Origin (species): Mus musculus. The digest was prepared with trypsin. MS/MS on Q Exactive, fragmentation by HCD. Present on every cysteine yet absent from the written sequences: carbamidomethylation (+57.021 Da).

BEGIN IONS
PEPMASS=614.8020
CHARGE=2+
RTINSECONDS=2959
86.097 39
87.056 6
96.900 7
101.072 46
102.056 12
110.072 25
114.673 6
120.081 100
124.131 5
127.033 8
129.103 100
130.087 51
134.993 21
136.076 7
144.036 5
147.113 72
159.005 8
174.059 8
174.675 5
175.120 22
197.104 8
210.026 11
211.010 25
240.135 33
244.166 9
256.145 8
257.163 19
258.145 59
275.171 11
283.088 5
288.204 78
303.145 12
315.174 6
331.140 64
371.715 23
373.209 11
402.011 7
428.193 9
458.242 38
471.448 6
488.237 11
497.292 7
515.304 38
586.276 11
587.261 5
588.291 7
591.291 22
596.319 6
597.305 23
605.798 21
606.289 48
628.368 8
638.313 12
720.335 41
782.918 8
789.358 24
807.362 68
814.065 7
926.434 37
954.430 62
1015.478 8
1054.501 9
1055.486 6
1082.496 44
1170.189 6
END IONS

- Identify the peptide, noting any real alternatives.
  GRTFEESFQK (secure)

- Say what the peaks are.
    101.07 Q immonium
  102.06 E immonium
  120.08 F immonium
  129.10 y(1)-H2O
  130.09 y(1)-NH3
  147.11 y(1)
  197.10 b(2)-NH3
  257.16 y(2)-H2O
  258.15 y(2)-NH3
  275.17 y(2)
  315.17 b(3)
  591.29 b(5)
  605.80 precursor-H2O++
  606.29 precursor-NH3++
  638.31 y(5)
  720.34 b(6)
  789.36 b(7)-H2O
  807.36 b(7)
  926.43 a(8)
  954.43 b(8)
  1015.48 y(8)
  1054.50 a(9)
  1082.50 b(9)

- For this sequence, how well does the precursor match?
  m/z (calc) = 614.8015; error = +0.9 ppm.

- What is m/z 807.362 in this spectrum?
  The peak at m/z 807.362 is the ion b(7), which here means the first 7 residues (GRTFEES), charge 1+.

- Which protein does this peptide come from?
  Carbamoyl-phosphate synthase [ammonia], mitochondrial (Cps1, Q8C196), residues 802 to 811.